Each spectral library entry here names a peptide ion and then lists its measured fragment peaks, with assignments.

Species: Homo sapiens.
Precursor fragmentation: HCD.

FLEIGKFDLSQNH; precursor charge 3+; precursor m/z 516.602
120.08 [999] (immonium F)
585.36 [826]
233.16 [649] (a2)
866.42 [553]
129.10 [275]
498.33 [236]
737.38 [233]
644.32 [205] (y11 2+)
156.08 [197] (y1)
215.14 [196] (internal-LE-CO)
186.12 [190] (internal-GK)
261.16 [188] (b2)
635.31 [183] (y11-H2O 2+)
102.06 [175] (immonium E)
110.07 [167] (immonium H)
860.39 [144] (y7)
185.13 [138]
579.80 [137] (y10 2+)
523.26 [128] (y9 2+)
201.12 [117] (internal-LS)
243.13 [109] (internal-LE)
684.43 [107]
411.29 [107]
270.12 [99] (y2)
485.21 [98] (y4)
713.32 [93] (y6)
136.08 [83]
200.14 [81]
584.36 [72]
298.21 [65]
598.30 [64] (y5)
185.16 [62]
701.36 [62] (y12 2+ iso1)
509.27 [59]
143.12 [59]
104.05 [57]
700.86 [56] (y12 2+)
1045.50 [56] (y9)
187.11 [55]
229.12 [53] (internal-DL)
137.12 [52]
219.08 [51]
626.81 [51]
159.11 [50]
494.75 [49] (y8 2+)
369.20 [49]
868.42 [49]
838.44 [46]
245.08 [46]
622.35 [46]
390.20 [45] (b3)
561.30 [45]
183.11 [45] (internal-LS-H2O)
813.48 [44]
567.35 [43]
171.08 [42]
661.87 [42]
290.96 [42]
783.46 [41]
672.33 [41]
849.40 [40]
433.71 [40]
865.41 [39]
965.48 [39]
Probability: 99%

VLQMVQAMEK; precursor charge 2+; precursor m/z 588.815
836.41 [999] (y7)
185.17 [988] (a2)
964.47 [779] (y8)
473.73 [688] (y8-H2O 2+)
705.37 [577] (y6)
947.44 [527] (y8-NH3)
606.30 [401] (y5)
213.16 [400] (b2)
478.24 [357] (y4)
341.22 [336] (b3)
147.11 [260] (y1)
407.20 [235] (y3)
242.15 [222] (internal-LQ)
541.25 [185]
783.47 [170]
251.10 [167]
392.24 [157]
359.18 [144] (internal-QMV)
129.10 [132] (y1-H2O)
1077.55 [128] (y9)
279.10 [122]
130.09 [120] (y1-NH3)
276.16 [120] (y2)
430.22 [116] (internal-MVQA)
110.07 [115]
782.47 [111]
946.46 [103] (y8-H2O)
645.41 [99]
228.14 [97] (internal-VQ)
391.74 [95]
258.15 [92] (y2-H2O)
470.21 [78]
844.42 [72]
644.40 [70]
472.26 [69] (b4)
299.17 [66] (internal-VQA)
175.12 [65]
540.26 [65]
530.25 [64]
260.11 [60] (internal-QM)
342.15 [60]
331.24 [59]
167.08 [57]
1078.54 [56]
391.24 [55]
545.33 [55]
843.41 [54]
218.15 [53]
818.36 [50]
838.40 [49]
448.78 [49]
630.32 [48]
561.26 [48]
131.12 [46]
800.35 [46]
957.50 [46]
636.36 [46]
896.55 [45]
460.19 [45] (internal-QAME)
672.30 [44]
232.11 [44] (internal-QM-CO)
565.32 [44]
781.46 [44]
184.11 [43]
Probability: 99%

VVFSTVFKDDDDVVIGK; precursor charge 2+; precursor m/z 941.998
204.13 [999] (y2)
129.10 [950] (y1-H2O)
270.14 [946] (internal-STV-H2O)
120.08 [804] (immonium F)
317.22 [747] (y3)
110.07 [726]
136.08 [593]
1368.64 [562] (b12)
159.09 [546]
185.17 [537] (internal-VI-CO)
147.11 [509] (y1)
199.14 [476] (b2)
1251.64 [449] (y11 iso1)
173.13 [433] (internal-TV-CO)
1250.63 [416] (y11)
843.42 [387] (y8-NH3)
171.15 [372] (a2)
189.09 [341] (internal-ST)
785.42 [338]
516.28 [318] (b5-H2O)
416.29 [317] (y4)
1103.56 [309] (y10)
130.09 [302] (y1-NH3)
934.41 [300]
201.12 [273] (internal-TV)
842.92 [264] (y15 2+)
515.36 [259] (y5)
213.16 [257] (internal-VI)
171.08 [251] (internal-ST-H2O)
975.46 [241] (y9)
835.36 [236]
288.16 [233] (internal-STV)
684.82 [232] (b12 2+)
175.12 [230]
1566.78 [217] (b14)
686.35 [216]
116.07 [215]
860.44 [214] (y8)
235.11 [195] (internal-FS)
294.18 [193]
161.09 [192] (internal-ST-CO)
1468.70 [192] (b13 iso1)
547.29 [191]
884.48 [191]
1396.62 [184]
615.35 [183] (b6-H2O)
1176.58 [181]
1047.49 [180]
282.18 [180]
143.08 [176]
571.32 [176]
1467.70 [176] (b13)
186.12 [169] (y2-H2O)
747.41 [166]
414.18 [164]
329.19 [164]
498.27 [163]
761.36 [162]
187.14 [158]
302.11 [158]
246.18 [157]
324.14 [156]
346.21 [99] (b3)
318.15 [98]
Probability: 99%

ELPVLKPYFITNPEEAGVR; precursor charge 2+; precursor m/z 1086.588
1492.74 [999] (y13)
197.13 [481] (internal-PV)
310.21 [401] (internal-LPV)
439.26 [330] (b4)
129.10 [299]
169.13 [292] (internal-PV-CO)
242.19 [283] (internal-LK)
438.31 [213] (internal-PVLK)
340.19 [194] (b3)
322.18 [194] (b3-H2O)
175.12 [148] (y1)
243.13 [144] (b2)
393.25 [135]
965.52 [131] (y17 2+)
421.25 [130] (b4-H2O)
552.34 [129] (b5)
110.07 [125]
811.42 [125]
810.91 [112] (y14 2+)
1621.80 [110] (y14 iso1)
1232.61 [100] (y11)
120.08 [98] (immonium F)
1064.52 [98]
1620.81 [86] (y14)
1045.53 [85]
757.39 [83] (y7)
602.32 [82]
256.13 [81]
1569.81 [77]
972.46 [76] (y9)
1482.75 [75]
1054.03 [74]
199.07 [70]
524.34 [69] (a5)
215.14 [68] (a2)
1064.01 [67]
402.24 [61] (y4)
1396.69 [54]
116.07 [43]
411.26 [42] (a4)
1395.67 [42] (y12)
538.27 [39]
1272.63 [38]
1063.52 [38]
1475.71 [36] (y13-NH3)
355.20 [35]
1483.77 [33]
702.37 [33]
1031.49 [33]
185.09 [32]
1271.64 [32]
303.18 [32]
1078.56 [31]
1134.57 [31]
1733.90 [31] (y15)
183.15 [31]
1117.05 [31]
1135.55 [30]
214.15 [30]
1034.46 [29]
169.10 [29]
871.42 [29] (y8)
1130.59 [29]
233.13 [29]
Probability: 99%

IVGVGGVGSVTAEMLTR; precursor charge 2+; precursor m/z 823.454
1064.55 [999] (y10)
1277.66 [800] (y13)
270.18 [484] (b3)
821.42 [345] (y7)
185.17 [319] (a2)
213.16 [287] (b2)
1220.63 [234] (y12)
1433.75 [225] (y15)
1007.52 [205] (y9)
341.26 [202] (a4)
920.49 [156] (y8)
129.10 [146] (internal-VG-CO)
342.21 [132]
720.37 [117] (y6)
370.21 [117]
1163.61 [109] (y11)
520.29 [107] (y4)
271.14 [103] (internal-GVGG)
483.30 [102] (b6)
199.18 [89]
227.18 [83]
554.37 [77] (a7)
175.12 [76] (y1)
455.30 [76] (a6)
327.20 [70]
649.34 [66] (y5)
469.28 [63]
1046.55 [62]
369.25 [59] (b4)
214.12 [58] (internal-GVG)
313.19 [58] (internal-VGVG)
633.36 [57]
708.38 [56]
872.93 [54]
814.96 [54] (prec-H2O 2+ iso1)
398.28 [52] (a5)
384.22 [51]
276.17 [50] (y2)
389.25 [49] (y3)
708.87 [47]
120.08 [46]
872.43 [45]
325.19 [44]
233.16 [43]
814.45 [43] (prec-H2O 2+)
426.27 [42] (b5)
285.19 [42]
256.17 [42] (internal-VGV)
381.25 [41]
582.37 [40] (b7)
1377.73 [40]
863.42 [40]
438.27 [40]
424.26 [39]
873.42 [38]
1376.71 [37]
441.28 [37]
211.14 [36]
299.21 [35]
157.10 [34] (internal-VG)
537.34 [31]
689.36 [31]
767.41 [31]
136.08 [31]
Probability: 99%